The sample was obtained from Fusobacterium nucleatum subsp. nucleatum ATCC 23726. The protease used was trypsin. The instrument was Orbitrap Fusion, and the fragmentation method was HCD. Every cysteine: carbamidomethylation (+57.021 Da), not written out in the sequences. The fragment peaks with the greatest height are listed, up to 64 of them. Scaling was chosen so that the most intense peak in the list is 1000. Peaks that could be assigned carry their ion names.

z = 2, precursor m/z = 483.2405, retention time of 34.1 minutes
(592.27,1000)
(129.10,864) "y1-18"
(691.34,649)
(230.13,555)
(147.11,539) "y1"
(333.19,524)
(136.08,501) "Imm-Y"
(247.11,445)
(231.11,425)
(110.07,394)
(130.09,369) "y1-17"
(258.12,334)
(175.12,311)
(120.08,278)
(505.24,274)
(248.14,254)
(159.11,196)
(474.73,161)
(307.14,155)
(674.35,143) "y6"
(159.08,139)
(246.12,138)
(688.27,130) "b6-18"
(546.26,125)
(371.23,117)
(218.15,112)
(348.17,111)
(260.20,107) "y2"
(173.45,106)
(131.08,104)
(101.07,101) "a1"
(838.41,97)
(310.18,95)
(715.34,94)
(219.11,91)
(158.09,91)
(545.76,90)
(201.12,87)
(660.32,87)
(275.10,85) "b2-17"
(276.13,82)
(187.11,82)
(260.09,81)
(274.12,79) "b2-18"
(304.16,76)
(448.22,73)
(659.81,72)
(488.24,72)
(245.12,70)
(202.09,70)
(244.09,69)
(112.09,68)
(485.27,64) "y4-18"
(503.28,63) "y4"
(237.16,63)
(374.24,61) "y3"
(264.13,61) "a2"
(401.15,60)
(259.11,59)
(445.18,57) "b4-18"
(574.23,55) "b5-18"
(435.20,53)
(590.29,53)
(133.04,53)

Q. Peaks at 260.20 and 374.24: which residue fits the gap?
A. Gap of 114.04 observed, consistent with residue mass 114.04 for asparagine (N).

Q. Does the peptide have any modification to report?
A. No.

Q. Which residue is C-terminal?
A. K = lysine.

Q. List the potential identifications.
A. QYGNENLK
Assignment confidence: 0.99
Looks chimeric with: QFVSGDASR [z=2] - y1 175.12, b2 276.13, y3 333.19, y4 448.22, y5 505.24, y6 592.27, y7 691.34, y8 838.41